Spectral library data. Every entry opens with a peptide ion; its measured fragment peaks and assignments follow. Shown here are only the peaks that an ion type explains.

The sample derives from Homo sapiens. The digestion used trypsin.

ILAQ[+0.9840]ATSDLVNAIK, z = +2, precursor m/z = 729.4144
1231.652(1.00) y12
199.181(0.96) a2
227.175(0.75) b2
1031.578(0.74) y10
960.539(0.68) y9
859.492(0.42) y8
1160.616(0.41) y11
129.102(0.37) y1-H2O
147.113(0.33) y1
298.211(0.22) b3
914.476(0.21) b9
445.278(0.17) y4
772.444(0.15) y7
657.432(0.14) y6
314.170(0.12) internal-LAQ[+0.9840]
1142.610(0.11) y11-H2O
130.086(0.10) y1-NH3
544.348(0.09) y5
285.157(0.08) internal-VNA
1110.580(0.07) b11-NH3
427.254(0.07) b4
331.234(0.07) y3
260.198(0.07) y2
607.324(0.06) y12-H2O^2+
Reliability: 99%

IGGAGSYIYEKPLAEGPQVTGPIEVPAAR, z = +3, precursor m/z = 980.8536
1010.561(1.00) y10
909.515(0.76) y9
852.497(0.46) y8
414.246(0.31) y4
277.155(0.21) internal-YI
1391.768(0.18) y14
1109.629(0.16) y11
606.284(0.15) b7
1520.803(0.14) y15
588.279(0.14) b7-H2O
143.082(0.12) internal-AA
578.297(0.11) a7
226.119(0.11) internal-PQ
175.119(0.11) y1
1801.965(0.10) y18
136.076(0.10) immonium Y
513.319(0.10) y5
228.135(0.10) b3
155.083(0.10) internal-GP
642.359(0.10) y6
271.176(0.09) a4
1111.597(0.09) y21^2+
249.161(0.08) internal-YI-CO
299.171(0.06) b4
1334.735(0.06) y13
1237.677(0.06) y12
171.113(0.06) b2
397.217(0.06) y4-NH3
421.210(0.05) internal-YEK
702.372(0.05) b14-NH3^2+
843.426(0.05) b17-H2O^2+
127.087(0.04) internal-GP-CO
243.108(0.04) internal-GGAG
Reliability: 99%

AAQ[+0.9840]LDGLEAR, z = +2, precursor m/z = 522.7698
660.330(1.00) y6
545.305(0.76) y5
773.412(0.76) y7
143.082(0.65) b2
902.456(0.48) y8
272.125(0.37) b3
175.119(0.35) y1
246.156(0.33) y2
375.199(0.16) y3
884.449(0.15) y8-H2O
158.092(0.08) y1-NH3
642.317(0.07) y6-H2O
488.281(0.07) y4
244.129(0.05) a3
973.500(0.04) y9
415.179(0.03) internal-Q[+0.9840]LDG
Reliability: 99%

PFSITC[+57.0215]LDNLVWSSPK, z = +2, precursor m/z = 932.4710
120.081(1.00) immonium F
332.159(0.72) b3
217.133(0.69) a2
604.310(0.66) y5
129.102(0.55) y1-H2O
314.151(0.45) b3-H2O
1619.815(0.45) y14
1419.698(0.43) y12
245.128(0.42) b2
244.165(0.41) y2
1158.610(0.39) y10
159.092(0.37) immonium W
1318.648(0.28) y11
1045.540(0.24) y9
147.113(0.18) y1
703.371(0.17) y6
418.231(0.17) y4
930.506(0.17) y8
331.197(0.12) y3
427.233(0.12) b4-H2O
130.086(0.09) y1-NH3
133.042(0.09) immonium C(cam)
Reliability: 99%

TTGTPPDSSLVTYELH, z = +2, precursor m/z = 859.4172
1357.661(1.00) y12
156.077(0.21) y1
1260.606(0.15) y11
662.314(0.10) y5
203.103(0.09) b2
242.114(0.08) b3-H2O
136.076(0.06) immonium Y
269.162(0.06) y2
361.173(0.05) b4
343.164(0.04) b4-H2O
630.812(0.04) y11^2+
597.292(0.04) internal-PPDSSL
159.076(0.03) internal-TG
185.092(0.03) b2-H2O
761.379(0.03) y6
175.105(0.03) a2
310.141(0.03) internal-PPD
1048.529(0.02) y9
260.125(0.02) b3
561.271(0.02) y4
743.369(0.02) y6-H2O
1163.566(0.02) y10
333.178(0.02) a4
874.460(0.02) y7
131.082(0.02) internal-TG-CO
141.065(0.01) internal-TG-H2O
Reliability: 99%

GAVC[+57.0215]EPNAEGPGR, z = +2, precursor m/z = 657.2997
797.390(1.00) y8
1086.463(0.31) y10
926.431(0.21) y9
386.215(0.13) y4
700.330(0.11) y7
133.043(0.08) immonium C(cam)
290.080(0.08) internal-C[+57.0215]E
228.134(0.06) b3
908.416(0.05) y9-H2O
262.087(0.04) internal-C[+57.0215]E-CO
515.258(0.04) y5
586.295(0.04) y6
260.107(0.03) internal-VC[+57.0215]
780.366(0.03) y8-NH3
1069.438(0.03) y10-NH3
175.119(0.03) y1
389.147(0.03) internal-VC[+57.0215]E
129.066(0.02) b2
329.192(0.02) y3
489.214(0.02) a5
232.111(0.01) internal-VC[+57.0215]-CO
517.208(0.01) b5
388.164(0.01) b4
212.104(0.01) internal-PN
543.736(0.01) y10^2+
Reliability: 99%